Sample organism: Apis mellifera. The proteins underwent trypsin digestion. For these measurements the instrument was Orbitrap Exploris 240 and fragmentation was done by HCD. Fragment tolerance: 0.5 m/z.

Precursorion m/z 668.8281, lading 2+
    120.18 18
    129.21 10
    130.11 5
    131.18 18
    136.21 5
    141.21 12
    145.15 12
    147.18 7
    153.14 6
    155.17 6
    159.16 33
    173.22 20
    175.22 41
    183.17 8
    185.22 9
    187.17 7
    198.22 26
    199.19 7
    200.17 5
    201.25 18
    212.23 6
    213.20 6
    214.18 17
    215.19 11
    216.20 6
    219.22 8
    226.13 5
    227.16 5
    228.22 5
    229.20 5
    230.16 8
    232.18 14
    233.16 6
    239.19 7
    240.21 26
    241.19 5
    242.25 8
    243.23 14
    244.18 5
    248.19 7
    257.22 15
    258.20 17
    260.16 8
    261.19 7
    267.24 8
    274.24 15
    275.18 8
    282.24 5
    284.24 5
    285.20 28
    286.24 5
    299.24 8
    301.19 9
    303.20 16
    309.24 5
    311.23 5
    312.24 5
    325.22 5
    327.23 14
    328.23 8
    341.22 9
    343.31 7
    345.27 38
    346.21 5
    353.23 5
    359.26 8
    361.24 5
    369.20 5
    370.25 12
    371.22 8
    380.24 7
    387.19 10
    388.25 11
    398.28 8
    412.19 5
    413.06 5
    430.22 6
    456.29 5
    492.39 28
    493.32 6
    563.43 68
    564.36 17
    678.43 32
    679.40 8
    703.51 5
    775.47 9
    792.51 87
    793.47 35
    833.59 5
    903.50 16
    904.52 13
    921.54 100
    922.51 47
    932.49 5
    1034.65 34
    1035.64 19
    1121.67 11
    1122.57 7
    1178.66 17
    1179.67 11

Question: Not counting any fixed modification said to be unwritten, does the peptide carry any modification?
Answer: The answer is no.

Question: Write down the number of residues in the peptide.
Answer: Residue count: 13.

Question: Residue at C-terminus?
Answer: R (arginine).

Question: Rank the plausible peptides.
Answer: ASGSLENDAFAVR
Reliability: very strong, 99%
Runners-up: none found

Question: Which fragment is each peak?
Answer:
mz,ion
120.18,imm(F)
131.18,a2
141.21,b2-H2O
159.16,b2
175.22,y1
198.22,b3-H2O
216.20,b3
257.22,y2-NH3
274.24,y2
285.20,b4-H2O
303.20,b4
327.23,y3-H2O
345.27,y3
398.28,b5-H2O
492.39,y4
493.32,y4 M+1
563.43,y5
564.36,y5 M+1
678.43,y6
679.40,y6 M+1
775.47,y7-NH3
792.51,y7
793.47,y7 M+1
903.50,y8-H2O
921.54,y8
922.51,y8 M+1
1034.65,y9
1035.64,y9 M+1
1121.67,y10
1122.57,y10 M+1
1178.66,y11
1179.67,y11 M+1

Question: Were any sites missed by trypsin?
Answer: Zero missed sites.

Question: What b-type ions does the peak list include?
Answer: b2, b3 and b4.

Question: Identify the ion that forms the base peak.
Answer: Peak m/z 921.54 -> y8: the last 8 residues (ENDAFAVR), charge 1+.